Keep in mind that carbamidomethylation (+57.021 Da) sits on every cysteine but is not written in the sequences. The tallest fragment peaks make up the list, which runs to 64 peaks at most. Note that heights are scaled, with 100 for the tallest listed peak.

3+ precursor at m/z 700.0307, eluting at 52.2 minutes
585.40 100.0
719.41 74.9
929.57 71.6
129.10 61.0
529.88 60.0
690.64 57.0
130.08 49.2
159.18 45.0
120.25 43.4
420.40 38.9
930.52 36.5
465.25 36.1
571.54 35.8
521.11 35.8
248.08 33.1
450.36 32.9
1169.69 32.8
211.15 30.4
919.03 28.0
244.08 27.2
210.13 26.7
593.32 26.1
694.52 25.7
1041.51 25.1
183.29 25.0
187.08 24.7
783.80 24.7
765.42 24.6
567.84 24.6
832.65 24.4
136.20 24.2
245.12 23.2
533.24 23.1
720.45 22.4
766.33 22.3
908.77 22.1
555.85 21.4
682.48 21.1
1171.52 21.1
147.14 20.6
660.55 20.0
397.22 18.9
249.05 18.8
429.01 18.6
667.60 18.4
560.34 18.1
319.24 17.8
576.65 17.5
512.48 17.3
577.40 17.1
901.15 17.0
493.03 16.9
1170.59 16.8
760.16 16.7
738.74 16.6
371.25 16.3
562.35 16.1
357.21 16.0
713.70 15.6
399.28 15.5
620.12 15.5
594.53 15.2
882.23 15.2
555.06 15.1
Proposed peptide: FNHRWWGGQPLWITATK
Reliability: very strong, 99%
Bonds covered: 13 of 16 | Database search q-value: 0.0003 | Protein: Autotaxin (ENPP2, Q13822) | Stretches of unproven order: F1-N2, R4-W6
Peak annotations: 147.14 [y1] | 248.08 [y2] | 319.24 [y3] | 420.40 [y4] | 533.24 [y5] | 719.41 [y6] | 832.65 [y7] | 929.57 [y8] | 465.25 [y8++] | 1171.52 [y11] | 919.03 [y15++] | 399.28 [b3] | 493.03 [b7++] | 1041.51 [b8] | 521.11 [b8++] | 1169.69 [b9] | 585.40 [b9++] | 690.64 [b11++] | 783.80 [b12++] | 129.10 [y1-H2O] | 244.08 [b2-H2O] | 512.48 [b8-H2O++] | 371.25 [a3 or b5++] | 120.25 [immonium F] | 159.18 [immonium W] | 720.45 [y6 isotope] | 930.52 [y8 isotope] | 1170.59 [b9 isotope]

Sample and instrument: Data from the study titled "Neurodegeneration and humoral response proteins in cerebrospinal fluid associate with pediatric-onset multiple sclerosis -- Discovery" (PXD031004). This one is from Homo sapiens. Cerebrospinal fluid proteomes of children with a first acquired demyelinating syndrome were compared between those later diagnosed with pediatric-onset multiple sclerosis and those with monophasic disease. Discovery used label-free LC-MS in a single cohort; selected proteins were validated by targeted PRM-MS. Protease used: trypsin. Acquisition was done on Orbitrap Fusion. Fragments were measured at unit resolution, so match them within 0.5 m/z.